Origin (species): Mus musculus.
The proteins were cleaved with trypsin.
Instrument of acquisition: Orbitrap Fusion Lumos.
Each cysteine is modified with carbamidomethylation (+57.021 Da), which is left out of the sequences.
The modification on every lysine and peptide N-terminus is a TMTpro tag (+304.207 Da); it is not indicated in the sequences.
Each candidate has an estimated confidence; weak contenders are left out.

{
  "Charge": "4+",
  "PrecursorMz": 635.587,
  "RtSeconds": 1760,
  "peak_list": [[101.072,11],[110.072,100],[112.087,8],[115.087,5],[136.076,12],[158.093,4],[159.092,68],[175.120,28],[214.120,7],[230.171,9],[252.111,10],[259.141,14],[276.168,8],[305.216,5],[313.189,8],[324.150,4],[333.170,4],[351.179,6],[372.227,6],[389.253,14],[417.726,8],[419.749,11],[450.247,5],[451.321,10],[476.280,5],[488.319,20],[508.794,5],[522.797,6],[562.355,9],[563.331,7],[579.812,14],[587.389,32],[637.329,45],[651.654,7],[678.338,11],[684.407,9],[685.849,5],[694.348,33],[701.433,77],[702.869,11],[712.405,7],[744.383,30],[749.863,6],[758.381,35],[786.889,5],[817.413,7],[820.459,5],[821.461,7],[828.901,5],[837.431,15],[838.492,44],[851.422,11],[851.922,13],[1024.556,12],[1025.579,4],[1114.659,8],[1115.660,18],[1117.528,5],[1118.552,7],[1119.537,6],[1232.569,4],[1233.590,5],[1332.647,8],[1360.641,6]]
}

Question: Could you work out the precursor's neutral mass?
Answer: 2538.319 Da [(m/z − 1.00728) × 4].

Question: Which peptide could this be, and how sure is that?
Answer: GNSDRPLNDNQWHNVVITR
Conf.: near certain
Close rivals: nothing close

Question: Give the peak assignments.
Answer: 101.072 is Q immonium; 110.072 is H immonium; 112.087 is R-17 immonium; 158.093 is y1-17; 159.092 is W immonium; 175.120 is y1; 214.120 is internal NV; 252.111 is internal HN; 259.141 is y2-17; 276.168 is y2; 305.216 is whole tag; 313.189 is internal NVV; 351.179 is internal HNV; 372.227 is y3-17; 389.253 is y3; 417.726 is b5^2; 419.749 is y7^2; 450.247 is internal HNVV; 476.280 is b2; 488.319 is y4; 522.797 is b7^2; 579.812 is b8^2; 587.389 is y5; 637.329 is b9^2; 651.654 is b14^3; 678.338 is b4; 684.407 is y6-17; 694.348 is b10^2; 701.433 is y6; 749.863 is b11-17^2; 758.381 is b11^2; 817.413 is b5-17; 821.461 is y7-17; 838.492 is y7; 851.422 is b12^2; 851.922 is b12^2 isotope; 1024.556 is y8

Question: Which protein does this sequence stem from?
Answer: Neurexin-3 (Nrxn3, Q6P9K9), residues 943 to 961 (shared; other genes: 1).

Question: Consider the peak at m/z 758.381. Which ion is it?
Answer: m/z 758.381: b11^2, the first 11 residues (GNSDRPLNDNQ), charge 2+.

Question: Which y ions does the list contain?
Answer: y1, y2, y3, y4, y5, y6, y7 and y8.